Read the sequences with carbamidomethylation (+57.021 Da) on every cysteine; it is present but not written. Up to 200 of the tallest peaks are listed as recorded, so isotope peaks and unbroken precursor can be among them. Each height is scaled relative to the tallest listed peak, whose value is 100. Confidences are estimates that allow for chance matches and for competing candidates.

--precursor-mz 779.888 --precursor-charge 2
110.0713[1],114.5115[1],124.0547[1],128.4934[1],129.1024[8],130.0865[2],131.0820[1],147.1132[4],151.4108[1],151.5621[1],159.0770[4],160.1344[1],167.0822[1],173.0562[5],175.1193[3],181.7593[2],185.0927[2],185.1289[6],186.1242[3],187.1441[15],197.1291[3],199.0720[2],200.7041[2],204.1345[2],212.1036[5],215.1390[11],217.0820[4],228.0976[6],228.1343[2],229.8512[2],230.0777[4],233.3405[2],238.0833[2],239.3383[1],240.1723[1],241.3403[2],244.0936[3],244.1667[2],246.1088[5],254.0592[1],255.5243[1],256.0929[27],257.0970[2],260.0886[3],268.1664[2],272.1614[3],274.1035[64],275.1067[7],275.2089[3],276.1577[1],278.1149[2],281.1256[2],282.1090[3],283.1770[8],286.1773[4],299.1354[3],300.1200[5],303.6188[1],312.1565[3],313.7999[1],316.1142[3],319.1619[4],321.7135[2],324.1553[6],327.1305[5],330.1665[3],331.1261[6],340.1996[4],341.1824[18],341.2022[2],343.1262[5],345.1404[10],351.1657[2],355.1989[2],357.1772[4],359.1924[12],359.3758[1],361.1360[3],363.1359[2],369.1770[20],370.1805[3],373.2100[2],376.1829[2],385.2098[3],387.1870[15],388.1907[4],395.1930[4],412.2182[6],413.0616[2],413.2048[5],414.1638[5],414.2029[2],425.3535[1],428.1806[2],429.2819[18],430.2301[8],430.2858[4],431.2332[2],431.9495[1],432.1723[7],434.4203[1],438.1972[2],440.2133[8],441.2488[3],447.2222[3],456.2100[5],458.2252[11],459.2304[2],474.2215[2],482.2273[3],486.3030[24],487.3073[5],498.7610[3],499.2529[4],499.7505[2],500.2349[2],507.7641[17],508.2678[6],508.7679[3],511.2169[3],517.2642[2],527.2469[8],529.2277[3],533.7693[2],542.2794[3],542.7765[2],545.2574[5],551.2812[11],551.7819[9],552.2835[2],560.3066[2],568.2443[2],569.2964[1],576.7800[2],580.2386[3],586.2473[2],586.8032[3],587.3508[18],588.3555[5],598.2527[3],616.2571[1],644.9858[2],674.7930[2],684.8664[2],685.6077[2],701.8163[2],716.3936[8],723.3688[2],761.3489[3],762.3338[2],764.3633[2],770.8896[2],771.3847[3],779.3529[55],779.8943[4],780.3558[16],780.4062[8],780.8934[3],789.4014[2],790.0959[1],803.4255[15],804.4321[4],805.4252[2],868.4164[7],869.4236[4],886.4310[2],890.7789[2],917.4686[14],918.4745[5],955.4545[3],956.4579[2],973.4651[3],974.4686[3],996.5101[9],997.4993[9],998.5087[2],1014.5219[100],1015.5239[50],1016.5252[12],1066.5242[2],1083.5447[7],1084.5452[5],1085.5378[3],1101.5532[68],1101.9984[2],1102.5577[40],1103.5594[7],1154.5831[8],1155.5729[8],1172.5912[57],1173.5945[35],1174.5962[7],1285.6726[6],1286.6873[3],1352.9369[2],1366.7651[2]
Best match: GDTLASPNSETGPGKK, confident, 99%
PTMs: none | Monoisotopic mass: 1557.7635 Da | Explained intensity: 73% | Bonds covered: 13 of 15 | Protein match: Rho GTPase-activating protein 25 (ARHGAP25, P42331) | Location: 528-543 | Protein's organism: Homo sapiens | Precursor neutral mass: 1557.761 Da
Fragment matches: 1014.5219 y10, 1101.5532 y11, 274.1035 b3, 1172.5912 y12, 1015.5239 y10 isotope, 1102.5577 y11 isotope, 1173.5945 y12 isotope, 256.0929 b3-H2O, 486.3030 y5, 369.1770 b4-H2O, 587.3508 y6, 429.2819 y4, 507.7641 y10++, 187.1441 TL-CO internal, 387.1870 b4, 803.4255 y8, 917.4686 y9, 359.1924 a4, 1016.5252 y10 2nd isotope, 458.2252 b5, 551.2812 y11++, 215.1390 TL internal, 996.5101 y10-H2O, 551.7819 y11++ isotope, 997.4993 y10-NH3, 430.2301 a5, 129.1024 y1-H2O, 527.2469 b6-H2O, 1154.5831 y12-H2O, 440.2133 b5-H2O, 283.1770 PGK internal, 716.3936 y7, 275.1067 b3 isotope, 1174.5962 y12 2nd isotope, 1103.5594 y11 2nd isotope, 1083.5447 y11-H2O, 432.1723 NSET internal, 508.2678 y10++ isotope, 185.1289 LA internal, 1285.6726 y13, 331.1261 NSE internal, 487.3073 y5 isotope, 1084.5452 y11-H2O isotope, 246.1088 a3, 588.3555 y6 isotope, 918.4745 y9 isotope, 212.1036 PN internal, 545.2574 b6, 173.0562 b2, 340.1996 GPGK internal, 147.1132 y1, 779.8943 precursor++, 430.2858 y4 isotope, 159.0770 AS internal, 499.2529 y10-NH3++, 804.4321 y8 isotope, 217.0820 DT internal, 286.1773 TLA internal, 388.1907 b4 isotope, 771.3847 precursor-H2O++ isotope, 272.1614 LAS internal, 586.8032 y12++, 312.1565 DTL-H2O internal, 542.2794 y11-H2O++, 299.1354 SPN internal, 498.7610 y10-H2O++, 186.1242 GK internal, 197.1291 TL-H2O internal, 330.1665 DTL internal, 529.2277 PNSET internal, 508.7679 y10++ 2nd isotope, 370.1805 b4-H2O isotope, 275.2089 y2, 428.1806 PNSE internal, 684.8664 y14-H2O++, 373.2100 TLAS internal, 257.0970 b3-H2O isotope, 998.5087 y10-NH3 isotope, 517.2642 a6, 586.2473 PNSETG internal, 552.2835 y11++ 2nd isotope, 770.8896 precursor-H2O++, 431.2332 a5 isotope, 341.2022 GPGK internal isotope, 459.2304 b5 isotope, 130.0865 y1-NH3, 185.0927 SP internal, 542.7765 y11-H2O++ isotope, 199.0720 DT-H2O internal, 281.1256 SPN-H2O internal, 268.1664 TLA-H2O internal, 499.7505 y10-NH3++ isotope, 131.0820 AS-CO internal, 167.0822 SP-H2O internal

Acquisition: This sample is of Homo sapiens origin. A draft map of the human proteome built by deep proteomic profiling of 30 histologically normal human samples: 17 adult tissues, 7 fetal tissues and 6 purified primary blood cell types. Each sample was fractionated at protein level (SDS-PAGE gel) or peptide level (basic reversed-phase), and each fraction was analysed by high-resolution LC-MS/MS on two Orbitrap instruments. Experimental condition: clinical group: histologically normal; time: adult; material: natural killer cells; extract: SDS-PAGE gel protein fractionation; method: gel fractionation, LTQ Orbitrap Elite; fraction: 11. Protein cleavage by trypsin. The fragments were produced by HCD.